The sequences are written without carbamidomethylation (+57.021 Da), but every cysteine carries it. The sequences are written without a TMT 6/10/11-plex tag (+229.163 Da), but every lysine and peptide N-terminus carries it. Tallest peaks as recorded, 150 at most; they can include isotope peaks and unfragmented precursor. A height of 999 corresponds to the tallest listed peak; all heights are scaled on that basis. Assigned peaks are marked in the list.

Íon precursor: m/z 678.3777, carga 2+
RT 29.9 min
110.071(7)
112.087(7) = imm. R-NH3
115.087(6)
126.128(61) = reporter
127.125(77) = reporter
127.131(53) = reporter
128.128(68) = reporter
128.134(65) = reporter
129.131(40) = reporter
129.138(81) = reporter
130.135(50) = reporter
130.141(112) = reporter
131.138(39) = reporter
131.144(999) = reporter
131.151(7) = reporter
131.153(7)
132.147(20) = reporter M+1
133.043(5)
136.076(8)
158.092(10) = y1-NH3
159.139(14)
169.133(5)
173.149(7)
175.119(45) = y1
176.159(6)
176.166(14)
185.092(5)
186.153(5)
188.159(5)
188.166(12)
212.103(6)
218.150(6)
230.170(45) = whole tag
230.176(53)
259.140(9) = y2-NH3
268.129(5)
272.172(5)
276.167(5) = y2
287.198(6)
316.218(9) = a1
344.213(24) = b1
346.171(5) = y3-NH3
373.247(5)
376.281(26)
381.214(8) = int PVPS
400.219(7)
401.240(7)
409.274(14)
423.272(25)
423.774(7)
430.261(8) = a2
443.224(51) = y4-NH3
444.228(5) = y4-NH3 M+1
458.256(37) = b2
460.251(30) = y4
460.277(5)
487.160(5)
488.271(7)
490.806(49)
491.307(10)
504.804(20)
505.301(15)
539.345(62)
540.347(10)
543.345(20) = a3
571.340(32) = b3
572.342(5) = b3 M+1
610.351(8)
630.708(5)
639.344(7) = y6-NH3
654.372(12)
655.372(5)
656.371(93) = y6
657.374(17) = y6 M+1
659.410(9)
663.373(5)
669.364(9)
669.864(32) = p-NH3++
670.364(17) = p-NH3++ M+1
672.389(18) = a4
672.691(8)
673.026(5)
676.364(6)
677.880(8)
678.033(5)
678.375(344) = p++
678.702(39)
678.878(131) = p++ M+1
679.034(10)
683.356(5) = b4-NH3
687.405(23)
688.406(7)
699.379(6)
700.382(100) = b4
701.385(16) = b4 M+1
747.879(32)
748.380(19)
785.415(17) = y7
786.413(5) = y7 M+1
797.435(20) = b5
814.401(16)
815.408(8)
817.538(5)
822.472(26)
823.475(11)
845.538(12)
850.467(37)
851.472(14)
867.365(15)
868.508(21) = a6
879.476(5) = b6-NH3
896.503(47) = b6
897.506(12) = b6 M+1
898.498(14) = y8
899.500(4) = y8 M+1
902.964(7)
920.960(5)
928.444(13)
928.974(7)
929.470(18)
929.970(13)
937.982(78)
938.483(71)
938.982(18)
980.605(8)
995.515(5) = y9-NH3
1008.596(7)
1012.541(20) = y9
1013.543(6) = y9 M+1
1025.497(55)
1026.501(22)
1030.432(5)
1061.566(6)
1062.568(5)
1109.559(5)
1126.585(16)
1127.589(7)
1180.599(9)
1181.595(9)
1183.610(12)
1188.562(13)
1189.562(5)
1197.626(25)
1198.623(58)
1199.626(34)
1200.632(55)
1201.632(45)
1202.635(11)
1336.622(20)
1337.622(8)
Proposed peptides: {"NNLEPVPSTR": "99%"}
Calculated mass: 1354.7408 Da
Backbone bonds with an ion: 8 of 9
Protein match: Villin-1 (Vil1, Q62468)
Taxon: Mus musculus
Observed mass: 1354.741 Da

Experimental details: The sample was prepared from Mus musculus. The sample: strain: C57BL/6N; sex: male and female mixed in TMT set. The enzyme used for digestion was trypsin. For these measurements the instrument was Orbitrap Exploris 240 and fragmentation was done by HCD.